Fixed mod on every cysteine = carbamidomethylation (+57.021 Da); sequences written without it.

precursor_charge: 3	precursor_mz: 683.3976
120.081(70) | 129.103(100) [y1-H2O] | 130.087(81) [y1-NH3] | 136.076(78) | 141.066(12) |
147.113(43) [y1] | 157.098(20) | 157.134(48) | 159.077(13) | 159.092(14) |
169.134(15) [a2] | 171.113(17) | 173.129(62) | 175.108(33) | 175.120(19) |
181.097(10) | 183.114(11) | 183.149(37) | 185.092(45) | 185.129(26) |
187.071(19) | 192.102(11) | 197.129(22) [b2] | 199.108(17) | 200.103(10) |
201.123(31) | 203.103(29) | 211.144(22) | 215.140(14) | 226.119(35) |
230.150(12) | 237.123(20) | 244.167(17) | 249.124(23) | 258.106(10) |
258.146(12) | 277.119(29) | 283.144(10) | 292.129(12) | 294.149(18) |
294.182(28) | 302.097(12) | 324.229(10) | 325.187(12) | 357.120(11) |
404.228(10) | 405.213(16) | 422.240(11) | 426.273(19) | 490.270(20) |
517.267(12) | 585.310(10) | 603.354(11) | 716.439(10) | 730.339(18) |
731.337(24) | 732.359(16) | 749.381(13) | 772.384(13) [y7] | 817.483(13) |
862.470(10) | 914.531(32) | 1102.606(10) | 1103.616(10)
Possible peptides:
#1 VPIIVAVNKVDKPEANVDK, 60%
Observed mass: 2047.171 Da

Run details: Species of origin: Treponema denticola ATCC 35405. Recorded for this sample: strain: ATCC 35405. The digestion used trypsin. These are HCD spectra acquired on Q Exactive.